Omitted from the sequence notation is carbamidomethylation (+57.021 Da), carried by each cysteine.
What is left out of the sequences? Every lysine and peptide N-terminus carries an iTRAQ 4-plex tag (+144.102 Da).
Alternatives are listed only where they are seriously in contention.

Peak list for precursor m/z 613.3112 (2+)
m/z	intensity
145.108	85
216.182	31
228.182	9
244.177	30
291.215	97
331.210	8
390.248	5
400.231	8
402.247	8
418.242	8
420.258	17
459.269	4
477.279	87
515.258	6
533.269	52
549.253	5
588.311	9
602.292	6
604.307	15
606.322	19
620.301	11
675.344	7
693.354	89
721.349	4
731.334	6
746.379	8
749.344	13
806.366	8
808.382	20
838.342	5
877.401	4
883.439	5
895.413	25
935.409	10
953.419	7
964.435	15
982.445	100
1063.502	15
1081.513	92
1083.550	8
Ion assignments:
  982.445 y8
  291.215 y1
  693.354 y5
  477.279 y3
  145.108 cleaved tag
  533.269 b4
  216.182 a1
  244.177 b1
  895.413 y7
  808.382 y6
  606.322 y4
  420.258 y2
  604.307 prec-18(2+)
  964.435 y8-18
  749.344 b6
  620.301 b5
  935.409 b8
  588.311 y4-18
  418.242 b3
  806.366 b7
  400.231 b3-18
  402.247 y2-18
  331.210 b2
  675.344 y5-18
  602.292 b5-18
  731.334 b6-18
  515.258 b4-18
  390.248 a3
  721.349 a6
  459.269 y3-18
  877.401 y7-18
Top candidate: VSSDSEGEK (confident)
Calculated mass: 1224.6077 Da
Error: +0.1 ppm
Matched intensity: 84%
Cleavages seen: 8 of 8
Protein: Cylicin-2 (Cylc2, A0A571BEE2)
Residues: 168-176
Species: Mus musculus
Measured neutral mass: 1224.608 Da

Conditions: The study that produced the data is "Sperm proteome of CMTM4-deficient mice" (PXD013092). The sample was taken from Mus musculus. Sample conditions: material: sperm; itraq mix: Cmtm4 knockout and wild type. Peptides were produced with trypsin as the protease. Measurements were performed with Q Exactive as the instrument.